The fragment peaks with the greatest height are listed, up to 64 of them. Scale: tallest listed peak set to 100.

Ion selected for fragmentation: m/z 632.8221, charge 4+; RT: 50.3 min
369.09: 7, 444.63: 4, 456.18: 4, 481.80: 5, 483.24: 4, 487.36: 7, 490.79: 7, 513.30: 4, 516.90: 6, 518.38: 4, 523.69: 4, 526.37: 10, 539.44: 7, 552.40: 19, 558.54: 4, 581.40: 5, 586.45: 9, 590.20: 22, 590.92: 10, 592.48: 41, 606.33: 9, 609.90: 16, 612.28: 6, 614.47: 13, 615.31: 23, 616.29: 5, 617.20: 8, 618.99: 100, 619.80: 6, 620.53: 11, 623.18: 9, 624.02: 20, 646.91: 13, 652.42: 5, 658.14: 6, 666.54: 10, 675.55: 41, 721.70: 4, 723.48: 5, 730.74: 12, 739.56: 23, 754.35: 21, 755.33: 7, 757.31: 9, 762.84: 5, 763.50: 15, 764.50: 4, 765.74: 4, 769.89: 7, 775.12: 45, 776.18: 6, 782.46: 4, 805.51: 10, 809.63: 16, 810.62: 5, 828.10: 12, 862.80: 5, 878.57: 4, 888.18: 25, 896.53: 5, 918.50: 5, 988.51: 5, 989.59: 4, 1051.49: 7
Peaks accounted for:
- y6+, 586.45
- y7+, 723.48
- y12++, 618.99
- y14++, 739.56
- y15++, 775.12
- y17++, 888.18
- y17+++, 592.48
- b6+, 754.35
- b9+, 1051.49
- b9++, 526.37
- b11++, 646.91
- b14++, 782.46
- y12-H2O++, 609.90
- b12-H2O++ or y13-H2O++, 666.54
- y13++ or b12++, 675.55
- b6+ isotope, 755.33
Proposed peptide: LKYDSM[+15.9949]PEAQLGTLEIHGPIDGK (prob. 99%)
Modifications: oxidation on M6
Calculated mass: 2527.2628 Da
Precursor error: -1.4 ppm
Matched intensity: 50%
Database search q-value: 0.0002

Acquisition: Digestion enzyme: trypsin. Acquired on LTQ Orbitrap Velos with CID. Fragment tolerance: 0.5 m/z.